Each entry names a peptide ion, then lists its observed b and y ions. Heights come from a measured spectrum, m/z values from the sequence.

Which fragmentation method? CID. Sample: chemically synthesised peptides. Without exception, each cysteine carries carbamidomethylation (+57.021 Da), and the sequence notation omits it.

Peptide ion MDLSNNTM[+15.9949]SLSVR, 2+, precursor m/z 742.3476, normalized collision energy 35
247.075 110 b(2)
274.187 137 y(2)
360.159 224 b(3)
361.219 999 y(3)
405.213 2 y(7)²⁺
447.191 135 b(4)
462.234 9 y(8)²⁺
474.303 214 y(4)
519.256 41 y(9)²⁺
561.234 717 b(5)
561.336 717 y(5)
562.772 225 y(10)²⁺
619.314 844 y(11)²⁺
675.277 148 b(6)
676.827 125 y(12)²⁺
708.371 390 y(6)
776.324 72 b(7)
809.419 493 y(7)
923.360 616 b(8)
923.461 616 y(8)
1010.392 56 b(9)
1037.504 688 y(9)
1123.476 384 b(10)
1124.536 833 y(10)
1210.508 75 b(11)
1237.620 50 y(11)
1309.576 129 b(12)
1352.647 12 y(12)

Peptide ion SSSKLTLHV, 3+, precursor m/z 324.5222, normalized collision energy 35
118.086 18 y(1)
175.071 154 b(2)
195.603 7 b(4)²⁺
235.142 17 y(4)²⁺
252.145 21 b(5)²⁺
255.145 11 y(2)
262.103 14 b(3)
291.684 36 y(5)²⁺
302.669 57 b(6)²⁺
355.732 18 y(6)²⁺
368.229 47 y(3)
390.198 94 b(4)
399.248 999 y(7)²⁺
427.740 77 b(8)²⁺
442.764 541 y(8)²⁺
469.277 60 y(4)
503.282 7 b(5)
582.361 45 y(5)
604.330 2 b(6)
717.414 3 b(7)

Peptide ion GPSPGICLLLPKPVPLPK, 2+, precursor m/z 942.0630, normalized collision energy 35
339.166 6 b(4)
357.250 5 y(3)
396.188 12 b(5)
454.302 188 y(4)
494.831 5 y(9)²⁺
509.272 50 b(6)
551.373 3 y(10)²⁺
553.371 6 y(5)
607.915 4 y(11)²⁺
617.355 1 b(12)²⁺
650.424 125 y(6)
665.881 3 b(13)²⁺
669.302 33 b(7)
687.931 51 y(12)²⁺
715.415 4 b(14)²⁺
744.473 26 y(13)²⁺
778.519 34 y(7)
782.387 75 b(8)
820.484 40 b(16)²⁺
865.026 104 y(16)²⁺
869.010 13 b(17)²⁺
875.571 999 y(8)
895.471 195 b(9)
913.552 25 y(17)²⁺
988.655 449 y(9)
1008.555 412 b(10)
1101.739 251 y(10)
1105.607 17 b(11)
1214.823 142 y(11)
1233.702 33 b(12)
1330.755 5 b(13)
1374.854 283 y(12)
1429.824 214 b(14)
1487.938 20 y(13)
1526.876 6 b(15)
1544.960 22 y(14)
1639.960 138 b(16)
1642.012 51 y(15)
1729.044 27 y(16)
1737.013 2 b(17)

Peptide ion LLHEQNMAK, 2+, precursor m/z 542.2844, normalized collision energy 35
218.150 19 y(2)
227.175 13 b(2)
296.150 10 y(5)²⁺
311.171 5 b(5)²⁺
349.190 10 y(3)
364.234 75 b(3)
368.193 8 b(6)²⁺
429.200 999 y(7)²⁺
463.233 28 y(4)
469.232 55 b(8)²⁺
485.742 130 y(8)²⁺
493.277 67 b(4)
591.292 65 y(5)
621.336 21 b(5)
720.334 132 y(6)
735.378 7 b(6)
857.393 110 y(7)
866.419 21 b(7)
937.456 71 b(8)
970.477 9 y(8)